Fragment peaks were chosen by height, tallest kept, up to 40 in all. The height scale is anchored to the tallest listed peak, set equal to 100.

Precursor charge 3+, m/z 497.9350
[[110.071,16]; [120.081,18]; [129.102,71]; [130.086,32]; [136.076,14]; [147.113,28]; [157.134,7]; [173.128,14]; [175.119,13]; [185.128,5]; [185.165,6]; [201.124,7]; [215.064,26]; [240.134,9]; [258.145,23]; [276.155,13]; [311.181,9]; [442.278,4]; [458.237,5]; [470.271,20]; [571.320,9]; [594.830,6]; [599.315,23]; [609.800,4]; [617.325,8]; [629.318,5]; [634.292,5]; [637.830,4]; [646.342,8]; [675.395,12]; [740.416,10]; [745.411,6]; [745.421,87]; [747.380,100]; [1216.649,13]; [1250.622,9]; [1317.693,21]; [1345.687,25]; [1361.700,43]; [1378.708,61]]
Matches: {"LSQFRDLRAEEK": 0.90}
Modified residues: none
Theoretical neutral mass: 1490.7841 Da
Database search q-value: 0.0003
Observed mass: 1490.783 Da
Annotated peaks:
120.081 → immonium F
129.102 → y1-H2O
130.086 → y1-NH3
147.113 → y1
173.128 → a2
201.124 → b2
258.145 → y2-H2O
276.155 → y2
458.237 → b4-H2O
470.271 → internal LRAE
637.830 → y10-NH3++
646.342 → y10++
745.421 → y6
747.380 → b6
1216.649 → b10
1317.693 → a11
1345.687 → b11
1378.708 → y11

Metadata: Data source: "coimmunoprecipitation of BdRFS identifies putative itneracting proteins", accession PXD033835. Sample species: Brachypodium distachyon. The sample: material: leaf; health: healthy; extract: co-immunoprecipitation eluate, in-gel trypsin digest. Cleavage enzyme: trypsin. Spectra from Q Exactive HF. Peaks come from MaxQuant's processed lists, in which most multiply charged fragments are given as 1+.